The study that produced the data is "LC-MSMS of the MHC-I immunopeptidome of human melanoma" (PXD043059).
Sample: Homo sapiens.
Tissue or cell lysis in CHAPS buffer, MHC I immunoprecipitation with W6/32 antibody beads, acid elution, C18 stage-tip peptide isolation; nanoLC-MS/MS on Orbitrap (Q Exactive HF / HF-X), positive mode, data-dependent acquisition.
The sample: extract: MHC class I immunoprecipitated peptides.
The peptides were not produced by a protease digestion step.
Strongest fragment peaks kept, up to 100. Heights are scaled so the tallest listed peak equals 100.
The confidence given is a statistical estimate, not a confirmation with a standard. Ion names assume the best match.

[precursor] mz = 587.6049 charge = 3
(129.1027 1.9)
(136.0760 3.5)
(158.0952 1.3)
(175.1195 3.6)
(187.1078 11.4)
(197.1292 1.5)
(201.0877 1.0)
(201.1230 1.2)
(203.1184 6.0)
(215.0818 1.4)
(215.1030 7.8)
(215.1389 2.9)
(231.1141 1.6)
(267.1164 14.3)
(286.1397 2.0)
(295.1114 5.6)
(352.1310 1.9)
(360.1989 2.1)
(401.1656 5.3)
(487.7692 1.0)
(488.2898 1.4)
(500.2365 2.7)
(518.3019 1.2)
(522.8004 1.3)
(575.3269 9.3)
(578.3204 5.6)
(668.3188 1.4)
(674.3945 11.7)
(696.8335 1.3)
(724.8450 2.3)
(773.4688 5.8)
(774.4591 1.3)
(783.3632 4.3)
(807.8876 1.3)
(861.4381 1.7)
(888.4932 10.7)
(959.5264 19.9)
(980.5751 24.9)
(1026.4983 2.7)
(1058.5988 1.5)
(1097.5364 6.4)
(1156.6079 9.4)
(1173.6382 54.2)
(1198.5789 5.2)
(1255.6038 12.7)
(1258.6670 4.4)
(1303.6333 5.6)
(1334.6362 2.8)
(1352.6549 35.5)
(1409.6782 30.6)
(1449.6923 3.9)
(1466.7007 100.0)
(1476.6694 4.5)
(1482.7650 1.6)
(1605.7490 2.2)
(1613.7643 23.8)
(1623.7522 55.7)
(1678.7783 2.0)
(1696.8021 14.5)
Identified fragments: y7 at 783.3632, y9 +SR at 1026.4983, y10 +A at 1097.5364, y11 +T at 1198.5789, y12 +G at 1255.6038, y13 +P at 1352.6549, y14 +G at 1409.6782, y15 +G at 1466.7007, y16 +F at 1613.7643, b2 +M(ox)F at 295.1114, b3 +G at 352.1310, y13-H2O at 1334.6362, y13-NH3^2+ at 668.3188, y14-NH3^2+ at 696.8335, y15-H2O^2+ at 724.8450, b2-CH4SO at 231.1141, a2 at 267.1164, immonium Y at 136.0760
Candidate peptides:
* M(ox)FGGPGTASRPSSSRSY, probability 99%
Mods: oxidation on M1 | Monoisotopic mass: 1759.7948 Da | Mass error: -1.1 ppm | Share of listed intensity explained: 45% | Neutral mass: 1759.793 Da | Order not fixed by the main ion series: S9-R10, P11-Y17